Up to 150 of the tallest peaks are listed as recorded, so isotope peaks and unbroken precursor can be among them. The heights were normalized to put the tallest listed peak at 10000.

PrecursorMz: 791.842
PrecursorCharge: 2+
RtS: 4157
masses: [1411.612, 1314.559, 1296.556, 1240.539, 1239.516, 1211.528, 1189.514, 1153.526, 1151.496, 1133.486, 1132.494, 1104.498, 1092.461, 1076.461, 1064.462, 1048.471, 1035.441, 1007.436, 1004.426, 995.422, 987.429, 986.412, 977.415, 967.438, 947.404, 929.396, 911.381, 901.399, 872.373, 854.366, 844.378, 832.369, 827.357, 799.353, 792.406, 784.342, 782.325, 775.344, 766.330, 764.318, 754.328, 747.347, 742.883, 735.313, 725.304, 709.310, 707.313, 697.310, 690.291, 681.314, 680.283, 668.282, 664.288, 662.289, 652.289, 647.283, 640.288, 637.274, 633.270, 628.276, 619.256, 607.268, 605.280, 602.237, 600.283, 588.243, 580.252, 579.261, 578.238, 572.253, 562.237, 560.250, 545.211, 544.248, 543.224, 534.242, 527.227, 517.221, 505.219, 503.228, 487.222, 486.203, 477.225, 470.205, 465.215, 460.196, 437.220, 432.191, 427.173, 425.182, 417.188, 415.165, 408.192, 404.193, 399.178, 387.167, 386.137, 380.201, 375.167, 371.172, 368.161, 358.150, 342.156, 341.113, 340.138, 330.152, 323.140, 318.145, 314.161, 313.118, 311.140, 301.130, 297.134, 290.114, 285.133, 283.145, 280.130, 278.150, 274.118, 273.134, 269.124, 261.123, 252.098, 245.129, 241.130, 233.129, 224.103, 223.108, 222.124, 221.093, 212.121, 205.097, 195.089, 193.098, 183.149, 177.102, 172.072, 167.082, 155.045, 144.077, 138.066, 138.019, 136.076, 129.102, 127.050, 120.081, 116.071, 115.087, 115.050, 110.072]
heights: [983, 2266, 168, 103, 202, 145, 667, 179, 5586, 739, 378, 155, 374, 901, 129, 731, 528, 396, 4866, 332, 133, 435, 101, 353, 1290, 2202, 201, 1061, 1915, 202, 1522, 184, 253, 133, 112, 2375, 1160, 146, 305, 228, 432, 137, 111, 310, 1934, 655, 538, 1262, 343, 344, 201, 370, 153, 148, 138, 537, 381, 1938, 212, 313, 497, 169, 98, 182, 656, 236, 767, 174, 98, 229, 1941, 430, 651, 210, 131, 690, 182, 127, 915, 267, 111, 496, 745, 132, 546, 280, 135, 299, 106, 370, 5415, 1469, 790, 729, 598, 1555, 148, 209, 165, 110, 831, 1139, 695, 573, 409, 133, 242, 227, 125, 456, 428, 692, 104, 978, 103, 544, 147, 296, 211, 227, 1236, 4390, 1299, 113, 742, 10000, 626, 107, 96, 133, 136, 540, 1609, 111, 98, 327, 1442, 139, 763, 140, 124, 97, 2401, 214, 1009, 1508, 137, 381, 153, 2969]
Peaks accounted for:
- 223.108: y2
- 280.130: y3
- 417.188: y4
- 580.252: y5
- 637.274: y6
- 784.342: y7
- 947.404: y8
- 1004.426: y9
- 1151.496: y10
- 1314.559: y11
- 1411.612: y12
- 172.072: b2
- 269.124: b3
- 432.191: b4
- 579.261: b5
- 754.328: b13(2+)
- 205.097: y2-H2O
- 399.178: y4-H2O
- 155.045: b2-NH3
- 252.098: b3-NH3
- 415.165: b4-NH3
- 619.256: b6-NH3
- 986.412: b9-NH3
- 144.077: a2
- 241.130: a3
- 404.193: a4
- 193.098: internal GY-CO
- 195.089: internal HG
- 221.093: internal GY
- 233.129: internal PY-CO
- 261.123: internal PY
- 273.134: internal YH-CO
- 283.145: internal YF-CO
- 301.130: internal YH
- 311.140: internal YF
- 342.156: internal HGF
- 358.150: internal GYH
- 368.161: internal YFG
- 375.167: internal NPY
- 408.192: internal PYF
- 425.182: internal GYFG
- 465.215: internal PYFG
- 505.219: internal FGYH
- 628.276: internal PYFGY
- 775.344: internal PYFGYF
- 110.072: H immonium
- 120.081: F immonium
- 136.076: Y immonium
Best candidate: GNPYFGYFGYHGFG
Confidence in the match: very strong, 99%
Next best: -
PTMs: none
Calculated mass: 1581.6677 Da
Share of listed intensity explained: 62%
Protein: Enamelin (ENAM, Q9NRM1)
Protein positions: 196-209
Stretches of unproven order: G1-N2

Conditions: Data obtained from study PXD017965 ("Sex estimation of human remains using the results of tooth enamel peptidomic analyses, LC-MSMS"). Source species: Homo sapiens. The study tests whether LC-MS/MS peptidomics of tooth enamel can estimate the sex of human remains by detecting X- and Y-chromosome amelogenin peptides. Teeth from 23 individuals of different archaeological age, preservation state and tooth generation (deciduous and permanent) were acid-etched and analysed. Two teeth were etched three times in succession; the others were etched once. Conditions of this sample: material: tooth enamel (archaeological remains). No digest: the peptides were measured without adding a protease. Data acquired on Q Exactive.